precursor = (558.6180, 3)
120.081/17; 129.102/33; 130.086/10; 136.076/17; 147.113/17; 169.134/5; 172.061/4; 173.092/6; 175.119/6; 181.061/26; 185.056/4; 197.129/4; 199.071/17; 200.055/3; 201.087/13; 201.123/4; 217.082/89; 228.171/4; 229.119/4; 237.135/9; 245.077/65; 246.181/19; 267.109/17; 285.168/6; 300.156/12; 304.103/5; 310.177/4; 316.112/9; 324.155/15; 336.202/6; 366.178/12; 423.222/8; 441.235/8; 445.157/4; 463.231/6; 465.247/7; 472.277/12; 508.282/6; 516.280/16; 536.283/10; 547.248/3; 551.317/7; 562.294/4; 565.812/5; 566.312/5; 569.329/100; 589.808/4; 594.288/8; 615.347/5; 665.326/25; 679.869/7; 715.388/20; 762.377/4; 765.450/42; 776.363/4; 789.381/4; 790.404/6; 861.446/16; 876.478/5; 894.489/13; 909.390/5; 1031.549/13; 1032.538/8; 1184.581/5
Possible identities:
1. DEAEVVHEPVPPEVK (prob. 99%)
Mods: none | Formula: C74H116N18O26 | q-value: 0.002 | Measured neutral mass: 1672.832 Da | Cleavage: one end was not made by the enzyme | Order taken from the database: D1-E2, P9-V10, P12-E13
Ion assignments: 569.33 [y5], 217.08 [a2], 245.08 [b2], 765.45 [y7], 129.10 [y1-H2O], 715.39 [y13 2+], 246.18 [y2], 147.11 [y1], 267.11 [int(HE)], 516.28 [y9 2+], 324.16 [int(PPE)], 201.09 [int(EA)], 1031.55 [y9], 894.49 [y8], 472.28 [y4], 366.18 [int(VHE)], 300.16 [int(AEV)], 130.09 [y1-NH3], 316.11 [b3], 237.14 [int(VH)], 423.22 [int(EPVP)], 465.25 [int(EVVH)], 679.87 [y12 2+], 551.32 [y5-H2O], 463.23 [int(VHEP)], 285.17 [y5 2+], 336.20 [int(VVH)], 173.09 [int(EA-CO)], 169.13 [int(PV-CO)], 615.35 [y11 2+], 566.31 [y10 2+ M+1], 565.81 [y10 2+], 876.48 [y8-H2O], 909.39 [b8], 197.13 [int(PV)], 229.12 [int(EV)], 445.16 [b4], 201.12 [int(EV-CO)], 228.17 [y2-H2O]

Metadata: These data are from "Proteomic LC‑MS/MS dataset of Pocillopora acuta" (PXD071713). The specimen is from Pocillopora acuta. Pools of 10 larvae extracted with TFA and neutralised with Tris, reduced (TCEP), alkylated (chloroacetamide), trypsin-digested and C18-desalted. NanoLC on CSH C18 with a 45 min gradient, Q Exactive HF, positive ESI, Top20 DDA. Sample details: material: whole larvae (pool of 10); time: planula larva. The peptides come from proteins digested with trypsin. Instrument used: Q Exactive HF. Fragmentation used: HCD.